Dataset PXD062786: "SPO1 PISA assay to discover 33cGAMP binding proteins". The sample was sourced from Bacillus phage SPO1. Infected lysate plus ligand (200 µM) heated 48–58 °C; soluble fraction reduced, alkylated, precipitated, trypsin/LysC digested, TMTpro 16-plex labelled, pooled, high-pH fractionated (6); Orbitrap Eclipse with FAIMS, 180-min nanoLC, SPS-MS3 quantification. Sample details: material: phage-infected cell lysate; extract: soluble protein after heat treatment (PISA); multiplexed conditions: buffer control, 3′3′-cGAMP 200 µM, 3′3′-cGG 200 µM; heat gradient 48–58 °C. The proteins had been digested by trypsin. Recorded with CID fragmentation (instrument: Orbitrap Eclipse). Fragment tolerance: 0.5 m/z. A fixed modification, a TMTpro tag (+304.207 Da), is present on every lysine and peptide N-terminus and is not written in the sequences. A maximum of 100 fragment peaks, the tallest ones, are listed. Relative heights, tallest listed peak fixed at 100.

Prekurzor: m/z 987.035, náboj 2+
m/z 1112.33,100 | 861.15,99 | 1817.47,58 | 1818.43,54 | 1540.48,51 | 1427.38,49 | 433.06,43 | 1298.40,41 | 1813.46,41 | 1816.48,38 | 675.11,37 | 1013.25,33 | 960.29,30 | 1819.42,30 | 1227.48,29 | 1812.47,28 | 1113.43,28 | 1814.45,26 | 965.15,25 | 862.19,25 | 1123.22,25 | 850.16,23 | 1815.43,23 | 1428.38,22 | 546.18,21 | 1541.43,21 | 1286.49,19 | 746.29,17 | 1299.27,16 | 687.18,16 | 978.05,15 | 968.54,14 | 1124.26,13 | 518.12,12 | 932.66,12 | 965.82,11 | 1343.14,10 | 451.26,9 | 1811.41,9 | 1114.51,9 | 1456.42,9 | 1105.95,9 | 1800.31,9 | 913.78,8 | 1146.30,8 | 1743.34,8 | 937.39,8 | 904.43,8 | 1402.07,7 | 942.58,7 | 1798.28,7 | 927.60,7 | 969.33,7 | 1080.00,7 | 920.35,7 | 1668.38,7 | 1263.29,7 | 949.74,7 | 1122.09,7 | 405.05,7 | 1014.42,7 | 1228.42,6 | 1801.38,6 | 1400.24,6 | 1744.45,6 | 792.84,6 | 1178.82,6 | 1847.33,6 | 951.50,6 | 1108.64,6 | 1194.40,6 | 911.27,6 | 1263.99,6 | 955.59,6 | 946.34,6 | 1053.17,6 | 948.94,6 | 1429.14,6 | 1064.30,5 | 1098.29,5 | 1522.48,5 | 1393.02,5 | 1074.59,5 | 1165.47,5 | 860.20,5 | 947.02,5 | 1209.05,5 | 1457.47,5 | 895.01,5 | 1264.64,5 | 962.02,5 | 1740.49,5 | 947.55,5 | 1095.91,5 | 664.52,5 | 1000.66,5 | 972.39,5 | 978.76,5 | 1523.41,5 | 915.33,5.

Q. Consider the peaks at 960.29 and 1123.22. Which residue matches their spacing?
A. Between the peaks lies a gap of 162.93, matching tyrosine (Y), for which the residue mass is 163.06.

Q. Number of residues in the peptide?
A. 14 residues.

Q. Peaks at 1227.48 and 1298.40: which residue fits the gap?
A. Spacing 70.92 -> alanine (A), residue mass 71.04.

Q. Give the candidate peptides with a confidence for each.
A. QIEADVYYGIQTLR
Conf.: firm, 99%

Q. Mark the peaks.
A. y_6 687.18, y_7 850.16, y_8 1013.25, y_9 1112.33, y_10 1227.48, y_11 1298.40, y_12 1427.38, y_13 1540.48, b_1 433.06, b_2 546.18, b_3 675.11, b_4 746.29, b_5 861.15, b_6 960.29, b_7 1123.22, b_8 1286.49, b_10 1456.42, y_13-H2O 1522.48, a_1 405.05, a_2 518.12, prec-H2O++ 978.05, b_5 isotope 862.19, y_8 isotope 1014.42, y_9 isotope 1113.43, b_7 isotope 1124.26, y_10 isotope 1228.42, y_11 isotope 1299.27, y_12 isotope 1428.38, b_10 isotope 1457.47, y_13 isotope 1541.43

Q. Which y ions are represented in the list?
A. y6, y7, y8, y9, y10, y11, y12 and y13.